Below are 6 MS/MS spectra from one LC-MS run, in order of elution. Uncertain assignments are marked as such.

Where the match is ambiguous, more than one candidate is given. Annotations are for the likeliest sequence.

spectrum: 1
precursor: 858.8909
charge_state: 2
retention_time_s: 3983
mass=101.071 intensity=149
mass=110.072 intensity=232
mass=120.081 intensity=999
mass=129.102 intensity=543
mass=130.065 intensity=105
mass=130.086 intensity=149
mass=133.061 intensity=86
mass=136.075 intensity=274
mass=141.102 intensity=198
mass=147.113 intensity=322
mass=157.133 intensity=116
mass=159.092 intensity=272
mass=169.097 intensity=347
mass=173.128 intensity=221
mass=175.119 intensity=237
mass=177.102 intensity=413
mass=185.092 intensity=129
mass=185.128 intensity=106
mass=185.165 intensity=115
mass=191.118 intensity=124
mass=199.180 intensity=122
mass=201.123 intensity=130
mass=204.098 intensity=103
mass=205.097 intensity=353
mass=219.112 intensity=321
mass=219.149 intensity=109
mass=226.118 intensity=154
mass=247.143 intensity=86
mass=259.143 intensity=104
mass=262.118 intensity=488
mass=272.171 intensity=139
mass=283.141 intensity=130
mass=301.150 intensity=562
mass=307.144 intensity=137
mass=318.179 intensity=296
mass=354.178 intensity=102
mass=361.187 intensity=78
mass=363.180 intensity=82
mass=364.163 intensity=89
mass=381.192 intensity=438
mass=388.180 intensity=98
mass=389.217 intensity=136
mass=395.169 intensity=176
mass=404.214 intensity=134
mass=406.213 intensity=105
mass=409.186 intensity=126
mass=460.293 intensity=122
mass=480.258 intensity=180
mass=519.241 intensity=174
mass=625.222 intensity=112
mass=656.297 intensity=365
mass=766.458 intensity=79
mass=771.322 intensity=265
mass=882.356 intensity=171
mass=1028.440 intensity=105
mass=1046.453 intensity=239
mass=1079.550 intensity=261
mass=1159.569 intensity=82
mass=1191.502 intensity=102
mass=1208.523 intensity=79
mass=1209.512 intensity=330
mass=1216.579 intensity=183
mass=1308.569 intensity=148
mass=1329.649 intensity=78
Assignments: 147.113 [y(1)+ +K], 404.214 [y(4)+ +AAD], 519.241 [y(5)+ +D], 656.297 [y(6)+ +H], 771.322 [y(7)+ +N[+0.9840]], 1046.453 [y(9)+ +FQ], 1209.512 [y(10)+ +Y], 1308.569 [y(11)+ +V], 205.097 [b(2)+ +GF], 262.118 [b(3)+ +G], 409.186 [b(4)+ +F], 129.102 [y(1)-H2O+], 130.086 [y(1)-NH3+], 882.356 [y(8)-NH3+], 1028.440 [y(9)-H2O+], 1191.502 [y(10)-H2O+], 177.102 [a(2)+], 381.192 [a(4)+], 219.149 [int(FV-CO)], 247.143 [int(FV)], 395.169 [int(HDAA)], 101.071 [imm(Q)], 110.072 [imm(H)], 120.081 [imm(F)], 136.075 [imm(Y)]
Best hit: GFGFVYFQN[+0.9840]HDAADK
Posterior probability: 99%
Competing matches: none in contention
Calculated monoisotopic mass: 1715.7580 Da
Explained intensity: 53%
Bonds covered: 10 of 14
Organism: Homo sapiens

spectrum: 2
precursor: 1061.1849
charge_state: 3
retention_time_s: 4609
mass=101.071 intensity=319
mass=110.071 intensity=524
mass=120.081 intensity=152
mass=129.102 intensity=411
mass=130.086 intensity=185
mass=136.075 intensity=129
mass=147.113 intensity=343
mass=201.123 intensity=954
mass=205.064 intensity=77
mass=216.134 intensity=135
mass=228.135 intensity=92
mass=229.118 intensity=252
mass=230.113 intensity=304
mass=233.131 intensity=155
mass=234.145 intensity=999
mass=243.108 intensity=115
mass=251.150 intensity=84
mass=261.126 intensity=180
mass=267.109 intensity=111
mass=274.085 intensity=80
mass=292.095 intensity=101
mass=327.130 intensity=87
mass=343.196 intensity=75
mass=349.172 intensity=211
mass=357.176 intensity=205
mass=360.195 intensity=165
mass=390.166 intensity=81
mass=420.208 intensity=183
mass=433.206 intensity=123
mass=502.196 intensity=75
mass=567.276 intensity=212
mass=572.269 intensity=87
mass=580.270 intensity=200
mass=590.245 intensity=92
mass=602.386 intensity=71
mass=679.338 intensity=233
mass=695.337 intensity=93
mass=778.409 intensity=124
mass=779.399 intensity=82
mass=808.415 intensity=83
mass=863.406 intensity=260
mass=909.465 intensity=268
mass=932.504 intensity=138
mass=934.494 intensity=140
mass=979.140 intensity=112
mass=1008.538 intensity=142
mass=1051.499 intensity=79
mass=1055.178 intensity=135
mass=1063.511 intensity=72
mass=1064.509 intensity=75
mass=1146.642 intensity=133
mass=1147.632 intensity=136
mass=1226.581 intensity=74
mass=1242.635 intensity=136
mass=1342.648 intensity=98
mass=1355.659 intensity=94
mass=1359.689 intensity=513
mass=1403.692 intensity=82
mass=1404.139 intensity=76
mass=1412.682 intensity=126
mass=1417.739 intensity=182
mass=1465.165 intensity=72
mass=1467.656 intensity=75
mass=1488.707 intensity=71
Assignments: 147.113 [y(1)+ +K], 234.145 [y(2)+ +S], 349.172 [y(3)+ +D], 420.208 [y(4)+ +A], 567.276 [y(5)+ +F], 695.337 [y(6)+ +Q], 808.415 [y(7)+ +L], 909.465 [y(8)+ +T], 1008.538 [y(9)+ +V], 229.118 [b(2)+ +DI], 357.176 [b(3)+ +Q], 572.269 [b(5)+ +NT], 129.102 [y(1)-H2O+], 130.086 [y(1)-NH3+], 216.134 [y(2)-H2O+], 201.123 [a(2)+], 1055.178 [precursor-H2O+++], 228.135 [int(LN)], 230.113 [int(TQ)], 243.108 [int(QN)], 251.150 [int(HL)], 267.109 [int(EH)], 343.196 [int(TLQ)], 101.071 [imm(Q)], 110.071 [imm(H)], 120.081 [imm(F)]
Best hit: DIQNTQCLLNVEHLSAGCPHVTLQFADSK
Posterior probability: 90%
Competing matches: none in contention
Calculated monoisotopic mass: 3180.5332 Da
Explained intensity: 58%
Bonds covered: 12 of 28
Organism: Homo sapiens

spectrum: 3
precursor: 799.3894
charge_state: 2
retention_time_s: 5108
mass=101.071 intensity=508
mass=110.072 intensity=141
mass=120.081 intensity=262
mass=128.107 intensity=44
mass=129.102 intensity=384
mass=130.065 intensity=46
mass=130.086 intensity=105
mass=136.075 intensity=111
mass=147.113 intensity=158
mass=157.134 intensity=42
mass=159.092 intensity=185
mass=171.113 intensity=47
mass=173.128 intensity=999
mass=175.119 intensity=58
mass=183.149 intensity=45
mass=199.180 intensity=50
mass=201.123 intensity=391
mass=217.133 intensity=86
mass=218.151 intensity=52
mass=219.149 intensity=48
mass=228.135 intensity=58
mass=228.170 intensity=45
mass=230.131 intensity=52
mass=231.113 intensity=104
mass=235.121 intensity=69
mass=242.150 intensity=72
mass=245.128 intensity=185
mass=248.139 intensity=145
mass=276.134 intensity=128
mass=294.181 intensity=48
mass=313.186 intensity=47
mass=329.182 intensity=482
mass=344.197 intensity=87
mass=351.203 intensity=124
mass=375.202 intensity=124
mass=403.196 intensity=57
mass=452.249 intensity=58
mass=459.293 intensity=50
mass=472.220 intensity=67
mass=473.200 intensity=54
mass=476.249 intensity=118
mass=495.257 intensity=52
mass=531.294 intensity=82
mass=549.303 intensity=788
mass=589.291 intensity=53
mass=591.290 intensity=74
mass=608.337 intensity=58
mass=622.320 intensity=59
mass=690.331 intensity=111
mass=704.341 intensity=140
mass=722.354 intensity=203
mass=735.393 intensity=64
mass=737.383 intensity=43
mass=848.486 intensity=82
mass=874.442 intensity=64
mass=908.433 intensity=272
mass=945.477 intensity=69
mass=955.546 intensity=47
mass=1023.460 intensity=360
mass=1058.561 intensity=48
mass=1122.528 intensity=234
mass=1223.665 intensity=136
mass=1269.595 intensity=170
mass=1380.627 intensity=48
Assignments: 147.113 [y(1)+ +K], 591.290 [y(5)+], 403.196 [y(7)++ +DV], 228.170 [b(2)+ +KV], 722.354 [b(6)+], 908.433 [b(8)+ +AD], 129.102 [y(1)-H2O+], 130.086 [y(1)-NH3+], 704.341 [b(6)-H2O+], 136.075 [imm(Y)]
Best hit: KVAQ[+0.9840]YMADVLEDSK
Posterior probability: 35%
Competing matches: anything else, 65%

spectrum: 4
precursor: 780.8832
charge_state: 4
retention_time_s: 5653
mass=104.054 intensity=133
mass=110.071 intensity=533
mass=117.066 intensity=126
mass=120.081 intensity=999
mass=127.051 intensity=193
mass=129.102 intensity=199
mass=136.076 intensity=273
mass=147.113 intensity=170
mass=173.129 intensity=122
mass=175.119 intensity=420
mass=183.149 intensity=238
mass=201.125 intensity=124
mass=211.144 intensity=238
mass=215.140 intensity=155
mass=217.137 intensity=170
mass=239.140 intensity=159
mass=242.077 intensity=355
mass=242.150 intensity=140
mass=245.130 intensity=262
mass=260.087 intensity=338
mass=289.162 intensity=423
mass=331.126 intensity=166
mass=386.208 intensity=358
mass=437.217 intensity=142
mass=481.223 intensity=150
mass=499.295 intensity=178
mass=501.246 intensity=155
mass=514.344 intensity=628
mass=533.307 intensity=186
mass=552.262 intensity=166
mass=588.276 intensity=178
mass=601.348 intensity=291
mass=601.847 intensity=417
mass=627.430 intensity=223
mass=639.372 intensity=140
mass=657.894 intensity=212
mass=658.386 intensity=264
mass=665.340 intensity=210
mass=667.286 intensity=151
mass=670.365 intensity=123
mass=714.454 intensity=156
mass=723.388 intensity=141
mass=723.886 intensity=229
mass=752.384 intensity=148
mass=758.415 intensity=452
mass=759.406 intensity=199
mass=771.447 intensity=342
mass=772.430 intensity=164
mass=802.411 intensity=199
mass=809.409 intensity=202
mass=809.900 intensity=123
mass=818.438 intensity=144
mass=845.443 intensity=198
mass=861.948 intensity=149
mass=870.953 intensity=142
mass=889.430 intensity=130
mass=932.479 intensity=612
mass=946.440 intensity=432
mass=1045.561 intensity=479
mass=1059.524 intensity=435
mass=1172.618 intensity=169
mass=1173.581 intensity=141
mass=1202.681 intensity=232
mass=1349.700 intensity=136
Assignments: 175.119 [y(1)+ +R], 289.162 [y(2)+ +N], 501.246 [y(4)+ +PD], 588.276 [y(5)+ +S], 889.430 [y(8)+ +MGL], 946.440 [y(9)+ +G], 1059.524 [y(10)+ +I], 1172.618 [y(11)+ +I], 752.384 [y(14)++ +HGH], 260.087 [b(3)+ +GSD], 331.126 [b(4)+ +A], 127.051 [b(2)-H2O+], 242.077 [b(3)-H2O+], 117.066 [a(2)+], 437.217 [int(ALDH)], 104.054 [imm(M)], 110.071 [imm(H)], 120.081 [imm(F)]
Best hit: GSDAFFDALDHVIDIHGHIIGMGLSPDNR as its M+1 isotope
Posterior probability: 90%
Competing matches: none in contention
Calculated monoisotopic mass: 3118.4931 Da
Explained intensity: 35%
Bonds covered: 11 of 28
Organism: Homo sapiens

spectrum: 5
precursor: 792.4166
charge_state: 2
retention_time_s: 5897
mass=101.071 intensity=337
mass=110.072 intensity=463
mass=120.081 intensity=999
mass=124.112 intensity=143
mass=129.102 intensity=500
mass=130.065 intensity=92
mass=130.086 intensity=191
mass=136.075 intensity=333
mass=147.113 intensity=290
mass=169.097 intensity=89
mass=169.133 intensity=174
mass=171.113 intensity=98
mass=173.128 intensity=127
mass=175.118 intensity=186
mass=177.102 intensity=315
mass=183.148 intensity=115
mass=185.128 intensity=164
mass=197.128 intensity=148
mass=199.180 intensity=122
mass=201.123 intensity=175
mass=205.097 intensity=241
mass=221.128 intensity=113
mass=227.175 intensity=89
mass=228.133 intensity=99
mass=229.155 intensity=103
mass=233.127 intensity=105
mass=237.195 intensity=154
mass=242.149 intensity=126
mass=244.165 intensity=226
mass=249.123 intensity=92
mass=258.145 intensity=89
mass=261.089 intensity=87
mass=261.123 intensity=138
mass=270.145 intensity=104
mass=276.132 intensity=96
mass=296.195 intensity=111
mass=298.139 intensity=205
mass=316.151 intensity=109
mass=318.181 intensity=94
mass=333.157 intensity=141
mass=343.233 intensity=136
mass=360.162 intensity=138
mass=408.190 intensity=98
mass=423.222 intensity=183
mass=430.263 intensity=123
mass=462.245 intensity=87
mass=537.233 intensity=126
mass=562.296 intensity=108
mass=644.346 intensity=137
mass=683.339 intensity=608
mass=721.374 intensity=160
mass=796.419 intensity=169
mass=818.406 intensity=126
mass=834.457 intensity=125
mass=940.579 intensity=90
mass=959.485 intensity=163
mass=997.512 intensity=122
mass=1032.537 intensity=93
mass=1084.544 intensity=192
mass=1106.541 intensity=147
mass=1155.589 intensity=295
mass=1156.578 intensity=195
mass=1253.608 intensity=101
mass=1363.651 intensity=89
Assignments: 175.118 [y(1)+ +R], 721.374 [y(5)+], 834.457 [y(6)+ +I], 997.512 [y(7)+ +Y], 1084.544 [y(8)+ +S], 1155.589 [y(9)+ +A], 316.151 [b(3)+ +N[+0.9840]SL], 298.139 [b(3)-H2O+], 110.072 [imm(H)], 120.081 [imm(F)], 136.075 [imm(Y)]
Best hit: N[+0.9840]SLLASYIHYVFR
Posterior probability: 98%
Competing matches: none in contention
Calculated monoisotopic mass: 1582.8144 Da
Explained intensity: 28%
Bonds covered: 7 of 12
Organism: Homo sapiens

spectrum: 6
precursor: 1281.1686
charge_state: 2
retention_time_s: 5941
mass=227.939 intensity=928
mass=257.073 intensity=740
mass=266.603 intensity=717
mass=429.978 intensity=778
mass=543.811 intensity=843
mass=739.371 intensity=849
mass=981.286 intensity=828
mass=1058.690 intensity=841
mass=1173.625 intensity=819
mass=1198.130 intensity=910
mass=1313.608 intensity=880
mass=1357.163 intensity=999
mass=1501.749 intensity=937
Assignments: 1501.749 [y(13)+], 1173.625 [b(11)+]
Best hit: IANTSVIFVNNFAFGPEVDHQLK as its M+1 isotope
Posterior probability: 25%
Competing matches: anything else, 75%

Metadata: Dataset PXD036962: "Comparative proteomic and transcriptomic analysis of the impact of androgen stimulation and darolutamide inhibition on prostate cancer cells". Sample: Homo sapiens. Sample details: strain: VCaP; material: prostate cancer cell line. Proteins were subjected to digestion with trypsin. The mass spectrometer used was Q Exactive Plus, with HCD as the fragmentation method.